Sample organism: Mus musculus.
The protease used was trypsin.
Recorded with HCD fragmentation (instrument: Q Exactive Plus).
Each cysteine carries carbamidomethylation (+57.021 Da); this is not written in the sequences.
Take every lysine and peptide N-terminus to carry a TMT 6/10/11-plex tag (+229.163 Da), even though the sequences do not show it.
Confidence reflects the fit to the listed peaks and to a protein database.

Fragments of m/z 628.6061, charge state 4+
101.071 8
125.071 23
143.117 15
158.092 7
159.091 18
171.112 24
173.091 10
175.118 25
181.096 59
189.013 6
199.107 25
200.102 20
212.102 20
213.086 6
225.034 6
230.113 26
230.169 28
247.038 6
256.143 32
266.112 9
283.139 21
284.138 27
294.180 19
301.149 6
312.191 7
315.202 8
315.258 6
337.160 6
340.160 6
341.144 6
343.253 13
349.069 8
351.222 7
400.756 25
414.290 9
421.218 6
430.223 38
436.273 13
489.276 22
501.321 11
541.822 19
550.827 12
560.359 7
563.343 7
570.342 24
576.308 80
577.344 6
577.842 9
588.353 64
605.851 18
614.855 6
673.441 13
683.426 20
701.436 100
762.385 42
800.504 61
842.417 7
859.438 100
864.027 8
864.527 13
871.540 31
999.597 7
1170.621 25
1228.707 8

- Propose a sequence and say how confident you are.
  IASSIVAQTAGIPTLPWSGSGLR, probability 0.99

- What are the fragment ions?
  * 175.118 = y1+
* 489.276 = y5+
* 576.308 = y6+
* 762.385 = y7+
* 859.438 = y8+
* 430.223 = y8++
* 1170.621 = y11+
* 343.253 = b1+
* 414.290 = b2+
* 501.321 = b3+
* 588.353 = b4+
* 701.436 = b5+
* 800.504 = b6+
* 871.540 = b7+
* 999.597 = b8+
* 1228.707 = b11+
* 158.092 = y1-NH3+
* 842.417 = y8-NH3+
* 421.218 = y8-H2O++
* 570.342 = b4-H2O+
* 683.426 = b5-H2O+
* 315.258 = a1+
* 560.359 = a4+
* 673.441 = a5+
* 143.117 = int VA-CO
* 171.112 = int VA
* 173.091 = int TA
* 181.096 = int PT-H2O
* 199.107 = int PT
* 200.102 = int AQ
* 212.102 = int QT-H2O
* 230.113 = int QT
* 256.143 = int PW-CO
* 283.139 = int AQT-H2O
* 284.138 = int PW
* 294.180 = int IPT-H2O
* 301.149 = int AQT
* 312.191 = int IPT
* 101.071 = Imm-Q
* 159.091 = Imm-W
* 230.169 = intact tag

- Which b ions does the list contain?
  b1, b2, b3, b4, b5, b6, b7, b8 and b11.

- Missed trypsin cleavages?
  It has none.

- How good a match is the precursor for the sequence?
  Compared with the calculated m/z (628.6088), the error amounts to -4.2 ppm.